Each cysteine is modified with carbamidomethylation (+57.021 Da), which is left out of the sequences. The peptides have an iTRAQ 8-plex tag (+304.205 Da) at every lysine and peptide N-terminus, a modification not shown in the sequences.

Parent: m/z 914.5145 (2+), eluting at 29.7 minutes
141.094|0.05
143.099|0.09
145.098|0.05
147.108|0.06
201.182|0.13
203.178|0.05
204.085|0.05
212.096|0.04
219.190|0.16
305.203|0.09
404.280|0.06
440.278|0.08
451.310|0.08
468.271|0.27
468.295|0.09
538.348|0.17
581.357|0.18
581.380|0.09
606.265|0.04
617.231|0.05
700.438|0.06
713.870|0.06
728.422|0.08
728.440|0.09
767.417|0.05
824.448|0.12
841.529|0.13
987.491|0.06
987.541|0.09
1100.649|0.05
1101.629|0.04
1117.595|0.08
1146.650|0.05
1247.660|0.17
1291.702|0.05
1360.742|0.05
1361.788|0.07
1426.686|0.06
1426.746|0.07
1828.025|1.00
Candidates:
1. YIFIYGGGDSK, probability 0.99
Formula: C72[13C]14H130N18[15N]2O23; Share of listed intensity explained: 35%; Cleavages seen: 8 of 10; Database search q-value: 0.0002; Observed mass: 1827.014 Da; Order taken from the database: G7-D9
Matched peaks: a1 = 440.278 | y1 = 451.310 | b1 = 468.271 | y2 = 538.348 | b2 = 581.357 | a3 = 700.438 | b3 = 728.422 | y5 = 767.417 | y6 = 824.448 | b4 = 841.529 | y7 = 987.491 | y9 = 1247.660 | y10 = 1360.742

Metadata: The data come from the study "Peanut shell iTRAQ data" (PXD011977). Sample organism: Arachis hypogaea. Sample details: run type: fraction series; material: shell; extract: high-pH reversed-phase peptide fraction; itraq channels: mixed treatment conditions. The protease used was trypsin. Mass spectrometer: TripleTOF 5600.